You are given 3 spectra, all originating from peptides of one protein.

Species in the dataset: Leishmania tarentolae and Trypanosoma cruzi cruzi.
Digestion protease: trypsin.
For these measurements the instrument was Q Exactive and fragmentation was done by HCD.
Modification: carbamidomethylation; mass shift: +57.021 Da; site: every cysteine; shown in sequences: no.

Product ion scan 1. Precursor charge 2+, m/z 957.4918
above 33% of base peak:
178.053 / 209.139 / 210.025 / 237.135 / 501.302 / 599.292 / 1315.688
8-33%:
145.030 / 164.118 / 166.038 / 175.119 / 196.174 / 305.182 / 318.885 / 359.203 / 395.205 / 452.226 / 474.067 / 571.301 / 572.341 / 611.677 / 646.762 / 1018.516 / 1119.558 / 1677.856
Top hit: HVSAGFPVTPDAYAPVGTK
Confidence in the match: confident
Ion assignments: 305.182 y3 | 501.302 y5 | 572.341 y6 | 1018.516 y10 | 1119.558 y11 | 1315.688 y13 | 1677.856 y17 | 237.135 b2 | 395.205 b4 | 452.226 b5 | 599.292 b6 | 209.139 a2 | 571.301 a6

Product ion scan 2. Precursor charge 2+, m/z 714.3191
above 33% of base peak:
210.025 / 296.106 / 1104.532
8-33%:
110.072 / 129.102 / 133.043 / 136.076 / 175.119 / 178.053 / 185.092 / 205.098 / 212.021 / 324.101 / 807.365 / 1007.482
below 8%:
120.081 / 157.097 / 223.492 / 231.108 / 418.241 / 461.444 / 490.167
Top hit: CYPSLMEEKDR
Confidence in the match: confident
Ion assignments: 175.119 y1 | 418.241 y3 | 807.365 y6 | 1007.482 y8 | 1104.532 y9 | 324.101 b2 | 133.043 a1 | 296.106 a2 | 157.097 internal PS-CO | 185.092 internal PS | 136.076 Imm-Y

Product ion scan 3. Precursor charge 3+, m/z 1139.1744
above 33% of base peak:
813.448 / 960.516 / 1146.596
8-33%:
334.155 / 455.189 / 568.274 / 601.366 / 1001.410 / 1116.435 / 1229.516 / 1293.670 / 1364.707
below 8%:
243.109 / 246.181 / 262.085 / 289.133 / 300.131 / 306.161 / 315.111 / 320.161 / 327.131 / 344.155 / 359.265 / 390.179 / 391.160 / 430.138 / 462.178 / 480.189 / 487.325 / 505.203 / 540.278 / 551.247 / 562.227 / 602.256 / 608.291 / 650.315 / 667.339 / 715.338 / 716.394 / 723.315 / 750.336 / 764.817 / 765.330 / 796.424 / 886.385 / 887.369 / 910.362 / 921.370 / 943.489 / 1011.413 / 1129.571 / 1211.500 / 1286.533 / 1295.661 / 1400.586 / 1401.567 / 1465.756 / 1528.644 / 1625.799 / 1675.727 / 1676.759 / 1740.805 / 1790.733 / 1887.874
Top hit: AFTCKDYDDLGNQFDCTAFWFPDNQIVK
Confidence in the match: confident
Ion assignments: 246.181 y2 | 359.265 y3 | 487.325 y4 | 601.366 y5 | 716.394 y6 | 813.448 y7 | 960.516 y8 | 1146.596 y9 | 1293.670 y10 | 1364.707 y11 | 1465.756 y12 | 1625.799 y13 | 1740.805 y14 | 1887.874 y15 | 320.161 b3 | 480.189 b4 | 608.291 b5 | 723.315 b6 | 886.385 b7 | 1001.410 b8 | 1116.435 b9 | 1229.516 b10 | 1286.533 b11 | 1400.586 b12 | 1528.644 b13 | 764.817 b13^2 | 1675.727 b14 | 1790.733 b15 | 796.424 y7-NH3 | 943.489 y8-NH3 | 1129.571 y9-NH3 | 462.178 b4-H2O | 1211.500 b10-H2O | 887.369 b15-NH3^2 | 243.109 internal NQ | 262.085 internal TC | 289.133 internal CK | 300.131 internal GNQ | 306.161 internal FW-CO | 327.131 internal PDN | 334.155 internal FW | 390.179 internal TCK | 391.160 internal QFD | 455.189 internal PDNQ | 505.203 internal NQFD | 568.274 internal PDNQI | 667.339 internal PDNQIV

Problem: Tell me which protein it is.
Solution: Large ribosomal subunit protein uL3m (LtaPh_2900300, A0A640KS05, Leishmania tarentolae).

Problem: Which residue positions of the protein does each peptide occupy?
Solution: CYPSLMEEKDR (37-47), AFTCKDYDDLGNQFDCTAFWFPDNQIVK (138-165), HVSAGFPVTPDAYAPVGTK (207-225).

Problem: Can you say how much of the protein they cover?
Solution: 12% of the protein: 58 of 467 residues.